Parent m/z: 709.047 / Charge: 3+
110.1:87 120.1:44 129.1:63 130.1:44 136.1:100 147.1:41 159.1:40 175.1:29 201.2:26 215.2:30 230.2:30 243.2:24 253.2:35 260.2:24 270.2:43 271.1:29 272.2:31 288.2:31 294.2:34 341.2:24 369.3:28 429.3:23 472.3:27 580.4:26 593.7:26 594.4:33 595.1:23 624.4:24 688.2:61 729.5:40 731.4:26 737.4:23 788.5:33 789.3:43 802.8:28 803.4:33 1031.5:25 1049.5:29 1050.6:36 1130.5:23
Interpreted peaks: 147.1 [y1], 294.2 [y2], 270.2 [b2], 624.4 [b6], 737.4 [b7], 369.3 [b7 2+], 1049.5 [b11], 429.3 [b13 3+], 802.8 [b16 2+], 129.1 [y1-H2O], 1130.5 [y10-NH3], 593.7 [b12 2+ or y11-H2O 2+], 110.1 [immonium H], 120.1 [immonium F]
Suggested sequence: LRPGAELLAGAHVGNFVEM(ox)K [0.90]
Share of listed intensity explained: 36%; Cleavages seen: 8 of 19; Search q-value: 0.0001; Neutral mass: 2124.119 Da; Order not fixed by the main ion series: L1-R2, P3-E6, L8-A11, H12-V13, G14-F16, V17-E18

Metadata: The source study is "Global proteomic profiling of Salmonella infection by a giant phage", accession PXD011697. Sample from Salmonella phage SPN3US. Sample details: material: cells; medium: M9CA medium with glucose. The protease used was trypsin. Spectra from Orbitrap Fusion Lumos. Expect fragment mass errors of up to 0.5 m/z.